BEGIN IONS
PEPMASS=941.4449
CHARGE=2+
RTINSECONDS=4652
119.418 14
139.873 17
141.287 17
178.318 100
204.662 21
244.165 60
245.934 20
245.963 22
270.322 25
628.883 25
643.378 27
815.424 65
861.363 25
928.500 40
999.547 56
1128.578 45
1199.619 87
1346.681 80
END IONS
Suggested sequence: GDEAYFAEALGDAVTQPK
Confidence: 0.90
Calculated monoisotopic mass: 1880.8792 Da | Error: -2.1 ppm | Neutral mass: 1880.875 Da
Fragment matches: y2 (244.17), y6 (643.38), y8 (815.42), y9 (928.50), y10 (999.55), y11 (1128.58), y12 (1199.62), y13 (1346.68)

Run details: The study covers Yarrowia lipolytica and Rhodotorula toruloides. Conditions of this sample: strain: IFO0880; material: cells; method: label-free data-dependent acquisition, Orbitrap Fusion Lumos. The protease here was trypsin. For these spectra the fragmentation method was HCD.